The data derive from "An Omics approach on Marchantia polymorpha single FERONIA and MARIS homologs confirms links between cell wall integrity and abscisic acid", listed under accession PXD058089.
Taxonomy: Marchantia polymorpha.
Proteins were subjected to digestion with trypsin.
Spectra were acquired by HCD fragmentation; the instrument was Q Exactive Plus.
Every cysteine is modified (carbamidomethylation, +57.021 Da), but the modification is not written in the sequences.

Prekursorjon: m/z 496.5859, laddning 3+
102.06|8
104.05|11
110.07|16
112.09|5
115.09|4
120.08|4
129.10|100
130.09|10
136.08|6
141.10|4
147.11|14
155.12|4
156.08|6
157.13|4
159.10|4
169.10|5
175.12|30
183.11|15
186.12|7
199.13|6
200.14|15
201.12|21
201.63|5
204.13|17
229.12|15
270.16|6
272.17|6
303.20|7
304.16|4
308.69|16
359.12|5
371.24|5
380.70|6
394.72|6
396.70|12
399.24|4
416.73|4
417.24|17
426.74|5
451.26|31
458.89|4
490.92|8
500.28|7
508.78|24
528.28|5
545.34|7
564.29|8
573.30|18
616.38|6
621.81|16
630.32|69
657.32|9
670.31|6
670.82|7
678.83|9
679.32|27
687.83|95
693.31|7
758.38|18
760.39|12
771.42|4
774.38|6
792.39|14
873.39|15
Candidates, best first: {"LDNEDIKEEARR": "almost certain, 99%"}
Calculated monoisotopic mass: 1486.7376 Da
Matched intensity: 46%
Backbone bonds with an ion: 8 of 11
Annotation:
102.06|8 [imm. E]
104.05|11 [?]
110.07|16 [?]
112.09|5 [imm. R-NH3]
115.09|4 [?]
120.08|4 [?]
129.10|100 [?]
130.09|10 [?]
136.08|6 [?]
141.10|4 [?]
147.11|14 [?]
155.12|4 [?]
156.08|6 [?]
157.13|4 [?]
159.10|4 [?]
169.10|5 [?]
175.12|30 [y1]
183.11|15 [?]
186.12|7 [?]
199.13|6 [?]
200.14|15 [?]
201.12|21 [a2]
201.63|5 [y3++]
204.13|17 [?]
229.12|15 [b2]
270.16|6 [?]
272.17|6 [?]
303.20|7 [?]
304.16|4 [?]
308.69|16 [?]
359.12|5 [internal-DNE]
371.24|5 [?]
380.70|6 [?]
394.72|6 [y6++]
396.70|12 [?]
399.24|4 [?]
416.73|4 [?]
417.24|17 [?]
426.74|5 [?]
451.26|31 [y7++]
458.89|4 [y11+++]
490.92|8 [?]
500.28|7 [?]
508.78|24 [y8++]
528.28|5 [?]
545.34|7 [?]
564.29|8 [y9-H2O++]
573.30|18 [y9++]
616.38|6 [?]
621.81|16 [y10-NH3++]
630.32|69 [y10++]
657.32|9 [b11++]
670.31|6 [?]
670.82|7 [?]
678.83|9 [y11-H2O++]
679.32|27 [y11-NH3++]
687.83|95 [y11++]
693.31|7 [?]
758.38|18 [?]
760.39|12 [?]
771.42|4 [?]
774.38|6 [?]
792.39|14 [?]
873.39|15 [?]
Probably mixed in: RLEEETDAKIER/3 at m/z 496.93, with y2 (304.16) | b3 (399.24) | y3 (417.24) | b4 (528.28) | y4 (545.34) | b7 (873.39)